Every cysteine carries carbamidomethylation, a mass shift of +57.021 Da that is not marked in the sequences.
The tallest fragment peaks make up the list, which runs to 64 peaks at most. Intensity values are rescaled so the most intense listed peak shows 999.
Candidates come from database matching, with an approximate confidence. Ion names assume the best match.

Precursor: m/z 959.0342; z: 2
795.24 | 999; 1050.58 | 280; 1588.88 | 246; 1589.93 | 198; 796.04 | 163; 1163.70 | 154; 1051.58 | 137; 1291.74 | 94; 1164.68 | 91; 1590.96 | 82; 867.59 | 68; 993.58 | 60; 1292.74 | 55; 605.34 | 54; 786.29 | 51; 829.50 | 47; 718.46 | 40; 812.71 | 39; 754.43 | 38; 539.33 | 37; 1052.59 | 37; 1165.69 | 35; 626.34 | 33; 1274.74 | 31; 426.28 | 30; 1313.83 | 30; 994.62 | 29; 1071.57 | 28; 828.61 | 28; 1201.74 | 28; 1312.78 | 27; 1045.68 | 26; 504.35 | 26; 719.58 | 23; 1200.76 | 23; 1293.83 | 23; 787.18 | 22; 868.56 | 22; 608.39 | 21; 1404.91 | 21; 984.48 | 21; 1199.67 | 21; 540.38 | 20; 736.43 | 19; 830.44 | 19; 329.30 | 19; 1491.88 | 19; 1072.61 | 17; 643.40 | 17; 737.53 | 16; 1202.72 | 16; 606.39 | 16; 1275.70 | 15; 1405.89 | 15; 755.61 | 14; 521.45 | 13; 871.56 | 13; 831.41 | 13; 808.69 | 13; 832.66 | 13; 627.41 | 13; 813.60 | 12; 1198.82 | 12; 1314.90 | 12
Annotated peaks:
504.35 y4
605.34 y5 +T
718.46 y6 +I
993.58 y8 +FK
1050.58 y9 +G
1163.70 y10 +L
1291.74 y11 +Q
1404.91 y12 +L
1588.88 y14 +PS
795.24 y14(2+)
426.28 b4
626.34 b6 +SL
754.43 b7 +Q
867.59 b8 +L
1071.57 b10 +GF
1199.67 b11 +K
1312.78 b12 +I
828.61 y7-H2O
829.50 y7-NH3
1274.74 y11-NH3
608.39 b6-H2O
736.43 b7-H2O
606.39 y5 13C
627.41 b6 13C
719.58 y6 13C
755.61 b7 13C
830.44 y7-NH3 13C
868.56 b8 13C
994.62 y8 13C
1051.58 y9 13C
1072.61 b10 13C
1164.68 y10 13C
1275.70 y11-NH3 13C
1292.74 y11 13C
1405.89 y12 13C
1589.93 y14 13C
Best candidate: SQIPSLQLGFKITDLEK
Chance of being right: 0.99
Mods: none
Mass error: -4.2 ppm
Protein match: Lactoylglutathione lyase (B9G79_06640, A0A1Z3N749)
Protein positions: 61-77
Protein's organism: Bdellovibrio bacteriovorus
Order not shown by the fragments: S1-I3, D14-K17

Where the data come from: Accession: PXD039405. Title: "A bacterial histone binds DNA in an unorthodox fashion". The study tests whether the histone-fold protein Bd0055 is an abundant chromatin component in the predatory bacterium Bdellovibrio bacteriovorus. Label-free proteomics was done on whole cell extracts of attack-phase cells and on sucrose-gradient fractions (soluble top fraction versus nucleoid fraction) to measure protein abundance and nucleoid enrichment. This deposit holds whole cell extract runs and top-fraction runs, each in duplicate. Conditions of this sample: organism: Bdellovibrio bacteriovorus; material: cells; extract: sucrose gradient top fraction (soluble cytosolic proteins); method: LTQ Orbitrap Velos, CID, 120 min stepped gradient. The peptides result from digestion with trypsin. MS/MS fragmentation: CID. Fragment masses are of low resolution, good to about 0.5 m/z.